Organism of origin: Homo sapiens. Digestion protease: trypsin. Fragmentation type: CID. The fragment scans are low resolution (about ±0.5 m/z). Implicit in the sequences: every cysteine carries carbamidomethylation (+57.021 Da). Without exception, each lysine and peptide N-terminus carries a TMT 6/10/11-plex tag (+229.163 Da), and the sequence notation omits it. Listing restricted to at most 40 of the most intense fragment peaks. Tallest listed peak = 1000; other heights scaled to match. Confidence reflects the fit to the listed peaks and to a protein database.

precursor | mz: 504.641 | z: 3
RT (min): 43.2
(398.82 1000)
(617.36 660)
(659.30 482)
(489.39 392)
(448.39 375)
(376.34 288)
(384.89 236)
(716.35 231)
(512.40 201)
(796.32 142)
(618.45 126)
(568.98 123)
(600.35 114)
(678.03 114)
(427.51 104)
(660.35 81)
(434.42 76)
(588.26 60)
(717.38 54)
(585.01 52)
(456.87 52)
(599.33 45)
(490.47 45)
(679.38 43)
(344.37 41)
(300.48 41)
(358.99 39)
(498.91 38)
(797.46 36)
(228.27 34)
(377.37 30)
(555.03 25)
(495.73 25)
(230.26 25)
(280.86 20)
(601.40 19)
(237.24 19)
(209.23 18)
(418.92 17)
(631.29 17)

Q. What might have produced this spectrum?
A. NPFAHVQLK - secure

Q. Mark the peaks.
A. 398.82 [b5++], 617.36 [y3], 659.30 [b4], 489.39 [y2], 448.39 [b6++], 376.34 [y1], 716.35 [y4], 512.40 [b7++], 796.32 [b5], 618.45 [y3 iso1], 568.98 [b8++], 600.35 [y3-NH3], 427.51 [y5++], 660.35 [b4 iso1], 588.26 [b3], 717.38 [y4 iso1], 585.01 [y8++], 599.33 [y3-H2O], 490.47 [y2 iso1], 797.46 [b5 iso1], 377.37 [y1 iso1], 601.40 [y3-NH3 iso1]

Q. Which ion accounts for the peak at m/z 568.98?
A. At m/z 568.98: b8++, corresponding to the first 8 residues (NPFAHVQL), charge 2+.

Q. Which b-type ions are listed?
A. b3, b4, b5, b6, b7 and b8.